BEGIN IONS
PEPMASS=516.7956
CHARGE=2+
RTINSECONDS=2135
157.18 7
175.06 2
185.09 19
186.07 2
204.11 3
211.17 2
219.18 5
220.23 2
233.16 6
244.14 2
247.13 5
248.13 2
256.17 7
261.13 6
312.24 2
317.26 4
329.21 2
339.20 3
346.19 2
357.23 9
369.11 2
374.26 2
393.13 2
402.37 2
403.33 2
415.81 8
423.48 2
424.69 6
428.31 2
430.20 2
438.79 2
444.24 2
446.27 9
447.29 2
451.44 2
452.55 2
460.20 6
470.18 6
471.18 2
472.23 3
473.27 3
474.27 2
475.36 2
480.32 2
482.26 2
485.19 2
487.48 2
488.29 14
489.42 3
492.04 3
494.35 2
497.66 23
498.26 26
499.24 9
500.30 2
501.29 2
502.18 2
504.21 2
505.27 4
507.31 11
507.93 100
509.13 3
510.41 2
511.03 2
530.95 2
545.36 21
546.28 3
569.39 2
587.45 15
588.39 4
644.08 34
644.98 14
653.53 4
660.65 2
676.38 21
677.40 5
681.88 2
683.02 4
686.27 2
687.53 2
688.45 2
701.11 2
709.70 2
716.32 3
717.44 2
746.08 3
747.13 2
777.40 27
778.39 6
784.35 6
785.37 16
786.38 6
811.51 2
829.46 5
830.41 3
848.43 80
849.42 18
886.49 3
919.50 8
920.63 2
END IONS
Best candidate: LAATMVELGK 99%
Modifications: none | Molecular formula: C45H81N11O14S | Calculated monoisotopic mass: 1031.5685 Da | Intensity explained: 58% | Precursor neutral mass: 1031.577 Da | Stretches of unproven order: none
Fragment annotation: a_2 = 157.18, b_2 = 185.09, y_2 = 204.11, b_3 = 256.17, y_3 = 317.26, a_4 = 329.21, b_4-H2O = 339.20, b_4 = 357.23, y_4 = 446.27, y_4 13C = 447.29, b_5-H2O = 470.18, b_5-H2O 13C = 471.18, b_5 = 488.29, b_5 13C = 489.42, prec-H2O²⁺ = 507.93, y_5 = 545.36, y_5 13C = 546.28, b_6 = 587.45, b_6 13C = 588.39, y_6 = 676.38, y_6 13C = 677.40, b_7 = 716.32, b_7 13C = 717.44, y_7 = 777.40, y_7 13C = 778.39, b_8 = 829.46, y_8 = 848.43, y_8 13C = 849.42, b_9 = 886.49, y_9 = 919.50, y_9 13C = 920.63

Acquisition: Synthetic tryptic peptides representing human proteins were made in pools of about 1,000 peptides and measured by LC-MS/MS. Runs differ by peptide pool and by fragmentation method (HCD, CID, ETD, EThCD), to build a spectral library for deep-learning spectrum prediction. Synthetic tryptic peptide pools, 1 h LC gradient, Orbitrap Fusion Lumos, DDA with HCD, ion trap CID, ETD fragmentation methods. Conditions of this sample: run type: standard; material: synthetic tryptic peptide pool. Fragmented by CID. Fragment tolerance: 0.5 m/z. The peptides are synthetic standards.